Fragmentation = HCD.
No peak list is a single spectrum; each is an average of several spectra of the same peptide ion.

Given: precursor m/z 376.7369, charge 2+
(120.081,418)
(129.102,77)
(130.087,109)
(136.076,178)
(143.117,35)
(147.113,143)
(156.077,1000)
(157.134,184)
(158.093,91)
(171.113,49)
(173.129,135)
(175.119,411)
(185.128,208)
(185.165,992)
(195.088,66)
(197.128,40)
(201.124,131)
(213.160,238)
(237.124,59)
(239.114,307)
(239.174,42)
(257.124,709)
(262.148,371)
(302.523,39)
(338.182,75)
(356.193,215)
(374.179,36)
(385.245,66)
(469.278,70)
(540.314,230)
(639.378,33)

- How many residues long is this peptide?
  It has 7 residues.

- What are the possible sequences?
  LVAIVTH [confident, 99%]

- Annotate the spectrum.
  143.117 is internal-VA-CO | 156.077 is y1+ | 157.134 is internal-AI-CO | 171.113 is internal-VA | 173.129 is internal-VT-CO | 185.128 is internal-AI | 185.165 is a2+ | 201.124 is internal-VT | 213.160 is b2+ | 239.114 is y2-H2O+ | 257.124 is y2+ | 338.182 is y3-H2O+ | 356.193 is y3+ | 385.245 is internal-AIVT | 469.278 is y4+ | 540.314 is y5+ | 639.378 is y6+

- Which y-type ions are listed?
  y1, y2, y3, y4, y5 and y6.

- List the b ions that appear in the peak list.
  b2.

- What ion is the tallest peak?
  The signal at m/z 156.077 is annotated y1+: the last residue (H), charge 1+.